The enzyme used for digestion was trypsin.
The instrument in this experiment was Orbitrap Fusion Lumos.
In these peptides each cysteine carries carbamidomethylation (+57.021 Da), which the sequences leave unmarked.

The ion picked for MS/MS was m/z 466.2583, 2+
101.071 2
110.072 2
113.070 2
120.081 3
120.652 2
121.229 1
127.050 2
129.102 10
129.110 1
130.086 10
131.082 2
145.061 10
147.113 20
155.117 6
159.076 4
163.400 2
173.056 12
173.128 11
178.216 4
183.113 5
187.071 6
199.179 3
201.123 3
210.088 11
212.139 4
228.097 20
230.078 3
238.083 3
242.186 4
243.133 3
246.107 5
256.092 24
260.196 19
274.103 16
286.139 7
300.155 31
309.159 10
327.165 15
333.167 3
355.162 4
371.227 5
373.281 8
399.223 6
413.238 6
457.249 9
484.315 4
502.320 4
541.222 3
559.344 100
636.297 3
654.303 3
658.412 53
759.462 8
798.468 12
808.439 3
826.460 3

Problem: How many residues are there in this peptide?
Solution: It has 9 residues.

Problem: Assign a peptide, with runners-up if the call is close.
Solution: DGTVGELLK (very strong)

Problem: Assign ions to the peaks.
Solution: 129.102: y1-H2O, 130.086: y1-NH3, 131.082: internal GT-CO, 145.061: a2, 147.113: y1, 159.076: internal GT, 173.056: b2, 173.128: internal TV-CO, 183.113: internal TV-H2O, 187.071: internal GE, 201.123: internal TV, 242.186: y2-H2O, 243.133: internal EL, 246.107: a3, 256.092: b3-H2O, 260.196: y2, 274.103: b3, 286.139: internal VGE, 300.155: internal GEL, 355.162: b4-H2O, 371.227: y7-H2O(2+), 373.281: y3, 399.223: internal VGEL, 413.238: internal GELL, 457.249: precursor-H2O(2+), 484.315: y4-H2O, 502.320: y4, 541.222: b6-H2O, 559.344: y5, 654.303: b7-H2O, 658.412: y6, 759.462: y7, 798.468: y8-H2O

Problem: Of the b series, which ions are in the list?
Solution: b2 and b3.

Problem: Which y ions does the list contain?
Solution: y1, y2, y3, y4, y5, y6 and y7.

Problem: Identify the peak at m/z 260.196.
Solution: Identity of m/z 260.196: y2 - the last 2 residues (LK), charge 1+.

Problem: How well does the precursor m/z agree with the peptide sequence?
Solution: Calculation gives m/z 466.2584, hence an error of -0.2 ppm.